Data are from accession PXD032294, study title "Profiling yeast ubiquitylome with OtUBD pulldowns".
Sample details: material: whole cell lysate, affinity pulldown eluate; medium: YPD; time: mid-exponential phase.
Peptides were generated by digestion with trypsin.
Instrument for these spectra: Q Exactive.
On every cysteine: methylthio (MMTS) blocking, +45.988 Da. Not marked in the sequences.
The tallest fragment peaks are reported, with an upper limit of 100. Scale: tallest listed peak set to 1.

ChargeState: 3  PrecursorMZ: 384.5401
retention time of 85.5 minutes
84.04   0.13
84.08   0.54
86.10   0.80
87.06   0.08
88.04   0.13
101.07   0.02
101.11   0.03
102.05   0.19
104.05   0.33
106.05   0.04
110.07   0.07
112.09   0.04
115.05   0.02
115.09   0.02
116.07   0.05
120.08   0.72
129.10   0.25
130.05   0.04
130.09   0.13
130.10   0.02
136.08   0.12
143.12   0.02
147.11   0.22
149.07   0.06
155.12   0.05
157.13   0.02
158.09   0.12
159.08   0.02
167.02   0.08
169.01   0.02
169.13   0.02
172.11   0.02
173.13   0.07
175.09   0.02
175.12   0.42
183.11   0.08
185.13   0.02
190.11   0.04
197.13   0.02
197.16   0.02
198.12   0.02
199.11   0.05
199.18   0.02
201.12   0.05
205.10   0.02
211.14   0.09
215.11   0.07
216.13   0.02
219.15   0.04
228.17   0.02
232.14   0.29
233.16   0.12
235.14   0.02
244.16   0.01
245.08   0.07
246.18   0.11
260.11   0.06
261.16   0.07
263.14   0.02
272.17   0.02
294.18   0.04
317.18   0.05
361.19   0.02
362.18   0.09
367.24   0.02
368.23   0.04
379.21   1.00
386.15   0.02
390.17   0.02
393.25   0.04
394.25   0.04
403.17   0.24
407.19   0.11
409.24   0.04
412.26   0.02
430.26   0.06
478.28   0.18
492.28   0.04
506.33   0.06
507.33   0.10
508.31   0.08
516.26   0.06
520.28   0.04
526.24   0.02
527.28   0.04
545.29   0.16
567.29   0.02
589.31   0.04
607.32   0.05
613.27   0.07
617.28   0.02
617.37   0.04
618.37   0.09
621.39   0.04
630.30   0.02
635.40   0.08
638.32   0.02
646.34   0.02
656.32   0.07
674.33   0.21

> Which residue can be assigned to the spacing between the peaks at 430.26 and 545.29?
The interval measures 115.03 and matches aspartate (D), residue mass 115.03.

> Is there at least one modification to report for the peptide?
Negative.

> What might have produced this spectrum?
KSTLDEVFGR (confident)

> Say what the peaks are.
84.04 is imm(E-H2O), 84.08 is imm(K-NH3), 86.10 is imm(L/I), 88.04 is imm(D), 101.11 is a1, 102.05 is imm(E), 112.09 is imm(R-NH3), 120.08 is imm(F), 158.09 is y1-NH3, 175.12 is y1, 190.11 is y3^2+, 198.12 is b2-H2O, 199.11 is b2-NH3, 205.10 is int(FG), 215.11 is y2-NH3, 216.13 is b2, 232.14 is y2, 245.08 is int(DE), 317.18 is b3, 362.18 is y3-NH3, 379.21 is y3, 412.26 is b4-H2O, 430.26 is b4, 478.28 is y4, 527.28 is b5-H2O, 545.29 is b5, 589.31 is y5-H2O, 607.32 is y5, 656.32 is b6-H2O, 674.33 is b6

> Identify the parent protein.
Uncharacterized protein YHR097C (YHR097C, P38809), residues 187 to 196.